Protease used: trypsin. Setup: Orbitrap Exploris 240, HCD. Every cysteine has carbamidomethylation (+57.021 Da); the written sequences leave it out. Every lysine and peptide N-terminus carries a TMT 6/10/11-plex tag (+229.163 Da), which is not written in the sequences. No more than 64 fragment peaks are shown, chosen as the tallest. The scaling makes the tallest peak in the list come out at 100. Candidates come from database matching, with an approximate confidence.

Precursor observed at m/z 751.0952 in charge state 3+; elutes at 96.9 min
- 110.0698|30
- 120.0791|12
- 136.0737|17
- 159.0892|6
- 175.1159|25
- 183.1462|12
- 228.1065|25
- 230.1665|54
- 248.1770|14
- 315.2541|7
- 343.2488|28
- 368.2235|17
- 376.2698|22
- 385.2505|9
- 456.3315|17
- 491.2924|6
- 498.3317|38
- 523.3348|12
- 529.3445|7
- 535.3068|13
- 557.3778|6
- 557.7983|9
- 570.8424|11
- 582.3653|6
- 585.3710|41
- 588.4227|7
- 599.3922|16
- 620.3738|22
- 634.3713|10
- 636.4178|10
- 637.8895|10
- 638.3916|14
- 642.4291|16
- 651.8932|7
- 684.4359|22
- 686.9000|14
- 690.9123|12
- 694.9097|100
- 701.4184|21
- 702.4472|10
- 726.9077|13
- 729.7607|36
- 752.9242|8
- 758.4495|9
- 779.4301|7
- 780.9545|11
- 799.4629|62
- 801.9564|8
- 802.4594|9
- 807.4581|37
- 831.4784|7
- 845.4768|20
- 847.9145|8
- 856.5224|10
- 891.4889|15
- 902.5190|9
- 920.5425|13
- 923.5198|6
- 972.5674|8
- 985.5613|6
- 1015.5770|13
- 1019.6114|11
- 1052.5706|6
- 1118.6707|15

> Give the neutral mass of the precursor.
Multiplying (m/z − 1.00728) by 3 gives a neutral mass of 2250.264 Da.

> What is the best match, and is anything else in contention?
LLEVDNRVVLPM(+15.99)ELPIR (prob. 99%)

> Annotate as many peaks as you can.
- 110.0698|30 ?
- 120.0791|12 ?
- 136.0737|17 ?
- 159.0892|6 ?
- 175.1159|25 y1
- 183.1462|12 ?
- 228.1065|25 ?
- 230.1665|54 intact tag
- 248.1770|14 ?
- 315.2541|7 a1
- 343.2488|28 b1
- 368.2235|17 y3-NH3
- 376.2698|22 ?
- 385.2505|9 y3
- 456.3315|17 b2
- 491.2924|6 ?
- 498.3317|38 y4
- 523.3348|12 ?
- 529.3445|7 ?
- 535.3068|13 b7²⁺
- 557.3778|6 a3
- 557.7983|9 ?
- 570.8424|11 ?
- 582.3653|6 ?
- 585.3710|41 b3
- 588.4227|7 ?
- 599.3922|16 ?
- 620.3738|22 ?
- 634.3713|10 b9²⁺
- 636.4178|10 ?
- 637.8895|10 ?
- 638.3916|14 ?
- 642.4291|16 ?
- 651.8932|7 ?
- 684.4359|22 b4
- 686.9000|14 ?
- 690.9123|12 b10²⁺
- 694.9097|100 y12-CH4SO²⁺
- 701.4184|21 ?
- 702.4472|10 ?
- 726.9077|13 y12²⁺
- 729.7607|36 precursor-CH4SO³⁺
- 752.9242|8 ?
- 758.4495|9 ?
- 779.4301|7 ?
- 780.9545|11 ?
- 799.4629|62 b5
- 801.9564|8 ?
- 802.4594|9 ?
- 807.4581|37 y7-CH4SO
- 831.4784|7 ?
- 845.4768|20 ?
- 847.9145|8 ?
- 856.5224|10 ?
- 891.4889|15 ?
- 902.5190|9 ?
- 920.5425|13 y8-CH4SO
- 923.5198|6 ?
- 972.5674|8 ?
- 985.5613|6 ?
- 1015.5770|13 ?
- 1019.6114|11 y9-CH4SO
- 1052.5706|6 b7-NH3
- 1118.6707|15 y10-CH4SO

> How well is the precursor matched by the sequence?
The calculated value is m/z 751.1064, and the resulting error is -14.9 ppm.